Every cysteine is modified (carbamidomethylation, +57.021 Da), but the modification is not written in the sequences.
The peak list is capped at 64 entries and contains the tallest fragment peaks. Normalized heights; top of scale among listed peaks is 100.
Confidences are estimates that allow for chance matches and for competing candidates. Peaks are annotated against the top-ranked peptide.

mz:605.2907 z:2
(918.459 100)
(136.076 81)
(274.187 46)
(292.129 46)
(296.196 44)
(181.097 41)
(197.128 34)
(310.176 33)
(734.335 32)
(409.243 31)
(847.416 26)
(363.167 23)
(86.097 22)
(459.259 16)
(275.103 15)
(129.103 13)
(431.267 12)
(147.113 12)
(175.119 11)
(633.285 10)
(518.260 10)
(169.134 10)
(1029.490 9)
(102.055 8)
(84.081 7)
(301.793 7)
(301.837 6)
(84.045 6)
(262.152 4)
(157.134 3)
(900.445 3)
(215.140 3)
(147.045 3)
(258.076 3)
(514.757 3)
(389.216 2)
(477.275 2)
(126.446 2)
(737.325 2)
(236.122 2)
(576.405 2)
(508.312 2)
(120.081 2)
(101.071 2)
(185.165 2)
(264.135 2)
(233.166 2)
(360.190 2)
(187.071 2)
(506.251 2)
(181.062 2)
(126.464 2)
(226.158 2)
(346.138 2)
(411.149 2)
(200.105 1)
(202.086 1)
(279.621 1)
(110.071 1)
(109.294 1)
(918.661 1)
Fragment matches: 175.119 = y1 +R; 274.187 = y2 +V; 389.216 = y3 +D; 518.260 = y4 +E; 633.285 = y5 +D; 734.335 = y6 +T; 847.416 = y7 +L; 918.459 = y8 +A; 292.129 = b2 +YQ; 363.167 = b3 +A; 900.445 = y8-H2O; 1029.490 = y9-NH3; 514.757 = y9-H2O++; 275.103 = b2-NH3; 346.138 = b3-NH3; 264.135 = a2; 197.128 = internal-LT-H2O; 200.105 = internal-QA; 215.140 = internal-LT; 84.045 = E-H2O immonium; 86.097 = L/I immonium; 101.071 = Q immonium; 102.055 = E immonium; 136.076 = Y immonium
Hits:
1. YQALTDEDVR | 99%
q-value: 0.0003
Protein match: J domain-containing protein (SMACR_02255, A0A8S8ZEA3)
Protein's organism: Sordaria macrospora
Measured neutral mass: 1208.567 Da

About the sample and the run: The analysed material came from Sordaria macrospora. The sample: strain: R19027 (wild type); genotype: wild type; genome: PRJNA391581; material: mycelium; time: 7 days; medium: BMM liquid medium; method: trypsin digestion, pH 8. Proteins were subjected to digestion with trypsin.